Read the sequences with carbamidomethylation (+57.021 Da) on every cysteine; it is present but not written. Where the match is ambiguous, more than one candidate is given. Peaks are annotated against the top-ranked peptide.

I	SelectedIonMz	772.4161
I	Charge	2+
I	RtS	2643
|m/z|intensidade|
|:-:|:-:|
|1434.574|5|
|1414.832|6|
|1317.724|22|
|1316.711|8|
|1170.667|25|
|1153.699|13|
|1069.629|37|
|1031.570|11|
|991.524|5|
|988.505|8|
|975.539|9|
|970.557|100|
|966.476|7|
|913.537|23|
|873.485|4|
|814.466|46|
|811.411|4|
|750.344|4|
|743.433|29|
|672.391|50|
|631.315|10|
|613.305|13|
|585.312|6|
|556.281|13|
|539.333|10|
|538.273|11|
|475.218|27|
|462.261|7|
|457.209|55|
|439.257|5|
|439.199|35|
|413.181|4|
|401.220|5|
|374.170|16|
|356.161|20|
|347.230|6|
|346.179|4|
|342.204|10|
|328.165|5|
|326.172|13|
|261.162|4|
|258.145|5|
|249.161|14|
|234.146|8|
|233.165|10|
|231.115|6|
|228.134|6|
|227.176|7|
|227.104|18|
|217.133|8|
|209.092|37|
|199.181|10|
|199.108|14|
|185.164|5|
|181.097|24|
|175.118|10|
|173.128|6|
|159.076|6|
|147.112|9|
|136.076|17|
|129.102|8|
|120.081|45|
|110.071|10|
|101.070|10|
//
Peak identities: y1 +K at 147.112; y2 +S at 234.146; y3 +L at 347.230; y4 +D at 462.261; y6 +PL at 672.391; y7 +A at 743.433; y8 +A at 814.466; y9 +V at 913.537; y10 +G at 970.557; y11 +V at 1069.629; y12 +T at 1170.667; y13 +F at 1317.724; b2 +(ac)-SP at 227.104; b3 +F at 374.170; b4 +T at 475.218; b6 +VG at 631.315; y1-H2O at 129.102; b2-H2O at 209.092; b3-H2O at 356.161; b4-H2O at 457.209; b5-H2O at 556.281; b6-H2O at 613.305; a2 at 199.108; a3 at 346.179; GVA internal at 228.134; TVG internal at 258.145; PLD internal at 326.172; LDL internal at 342.204; PLDL internal at 439.257; immonium F at 120.081
Peptide: (ac)-SPFTVGVAAPLDLSK (prob. 90%)
Elemental formula: C71H114N16O22; Calculated mass: 1542.8294 Da; Error: -7.6 ppm; Matched intensity: 69%; Bond coverage: 12 of 14; Species: Homo sapiens; Observed mass: 1542.818 Da; Stretches of unproven order: S1-P2, P10-L11

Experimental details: Source species: Homo sapiens. Digestion enzyme: trypsin. The data were collected using HCD fragmentation.